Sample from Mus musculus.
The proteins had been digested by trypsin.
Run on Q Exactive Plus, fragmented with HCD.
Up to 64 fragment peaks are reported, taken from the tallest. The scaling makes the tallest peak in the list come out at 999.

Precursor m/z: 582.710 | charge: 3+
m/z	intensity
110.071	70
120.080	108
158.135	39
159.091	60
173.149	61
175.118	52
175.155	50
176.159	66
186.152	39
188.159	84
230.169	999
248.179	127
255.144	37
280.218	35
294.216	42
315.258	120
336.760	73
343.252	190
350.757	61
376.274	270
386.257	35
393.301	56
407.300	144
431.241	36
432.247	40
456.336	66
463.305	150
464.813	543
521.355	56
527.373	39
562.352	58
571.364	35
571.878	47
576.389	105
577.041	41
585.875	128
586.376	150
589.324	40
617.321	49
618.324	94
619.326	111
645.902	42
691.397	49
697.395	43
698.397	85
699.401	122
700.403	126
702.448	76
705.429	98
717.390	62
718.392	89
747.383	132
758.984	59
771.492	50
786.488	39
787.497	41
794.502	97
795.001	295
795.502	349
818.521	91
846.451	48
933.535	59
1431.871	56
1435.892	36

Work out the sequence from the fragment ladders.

The 3+ precursor ion, m/z 582.710, has neutral mass 1745.108 Da.

y ions in order from the C-terminus, measured from water plus a proton (19.018):
y1 376.274: +357.256 = K(+229.16)
y2 463.305: +87.031 = S
y3 576.389: +113.084 = L/I
y4 705.429: +129.040 = E
y5 818.521: +113.092 = L/I
y6 933.535: +115.014 = D
From: last y ion; to: whole peptide (MH+); difference: 812.58 = residues left unassigned

The b series goes from the N-terminus, and its starting value is a proton (1.007):
b1 343.252: +342.245 = L/I with the terminal +229.16
b2 456.336: +113.084 = L/I

Across the two ladders, b 456.336 to the complement of y 933.535: 357.25 = K(+229.16)

Spectrum assigned to [+229.1629]-ILK[+229.1629]DIELSK[+229.1629] (calc. 1745.127 Da). Caveat: nothing in these steps tells L from I.

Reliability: very likely
Peak labels: {"cleaved tag": 230.169, "a1": 315.258, "b1": 343.252, "y1": 376.274, "b3^2+": 407.300, "b2": 456.336, "y2": 463.305, "b4^2+": 464.813, "b5^2+": 521.355, "y3": 576.389, "p-NH3^3+": 577.041, "b6^2+": 585.875, "internal LK[+229.1629]D": 586.376, "y7^2+": 645.902, "y8^2+": 702.448, "y4": 705.429, "y5": 818.521, "y6": 933.535}